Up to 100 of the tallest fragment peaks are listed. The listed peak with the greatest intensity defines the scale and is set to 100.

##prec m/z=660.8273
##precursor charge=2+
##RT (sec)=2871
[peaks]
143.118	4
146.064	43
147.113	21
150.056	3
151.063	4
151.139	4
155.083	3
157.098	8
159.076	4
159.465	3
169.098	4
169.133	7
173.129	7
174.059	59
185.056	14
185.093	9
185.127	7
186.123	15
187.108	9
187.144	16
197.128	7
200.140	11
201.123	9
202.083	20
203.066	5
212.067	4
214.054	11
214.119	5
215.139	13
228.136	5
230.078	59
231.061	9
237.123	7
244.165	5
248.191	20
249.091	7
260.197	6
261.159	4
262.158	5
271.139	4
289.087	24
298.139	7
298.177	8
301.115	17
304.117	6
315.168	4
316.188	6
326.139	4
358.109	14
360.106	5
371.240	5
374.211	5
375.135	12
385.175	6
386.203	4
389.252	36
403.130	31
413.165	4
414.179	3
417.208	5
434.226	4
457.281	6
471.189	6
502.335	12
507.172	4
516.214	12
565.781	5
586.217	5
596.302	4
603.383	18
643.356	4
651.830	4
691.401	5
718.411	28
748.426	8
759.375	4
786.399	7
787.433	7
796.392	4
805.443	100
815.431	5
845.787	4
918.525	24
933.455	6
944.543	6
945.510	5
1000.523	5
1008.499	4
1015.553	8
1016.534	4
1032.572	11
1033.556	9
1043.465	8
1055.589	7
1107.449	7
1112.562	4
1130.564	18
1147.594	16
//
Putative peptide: (ac)-MDNLSDTLK(gg)K - 95%
Mods: acetylation on the N-terminus and a diglycine remnant of ubiquitin on K9; Calculated monoisotopic mass: 1319.6391 Da; Matched intensity: 64%; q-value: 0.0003; Taxon: Homo sapiens
Peaks accounted for: 146.064 = a1; 147.113 = y1; 173.129 = int LS-CO; 174.059 = b1; 185.056 = int SD-H2O; 187.144 = int TL-CO; 197.128 = int TL-H2O; 200.140 = int NL-CO; 201.123 = int LS; 202.083 = int DN-CO; 203.066 = int SD; 215.139 = int TL; 228.136 = int NL; 230.078 = int DN; 289.087 = b2; 304.117 = int SDT; 315.168 = int NLS; 371.240 = y2-H2O; 375.135 = a3; 389.252 = y2; 403.130 = b3; 457.281 = int TLK(gg); 502.335 = y3; 516.214 = b4; 586.217 = b5-NH3; 603.383 = y4; 651.830 = parent-H2O²⁺; 718.411 = y5; 787.433 = y6-H2O; 805.443 = y6; 918.525 = y7; 1015.553 = y8-NH3; 1032.572 = y8; 1130.564 = y9-NH3; 1147.594 = y9

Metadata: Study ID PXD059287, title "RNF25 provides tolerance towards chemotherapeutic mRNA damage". Origin (species): Homo sapiens. The study asks how cells tolerate RNA damage caused by the chemotherapeutic nucleoside analogue azacytidine, and identifies RNF25 as a resistance factor and GCN1/GCN2 as mediators of the integrated stress response. Triple-SILAC-labelled HAP1 cells of different genotypes (control AAVS, RNF25, GCN1 or GCN2 knockout) were treated with cytidine or azacytidine for 4 hours. Labels were pooled, and ubiquitylome (diGly) and phosphoproteome enrichments were analysed. Cleavage enzyme: trypsin. Mass spectrometer: Q Exactive Plus. Fragmentation method: HCD.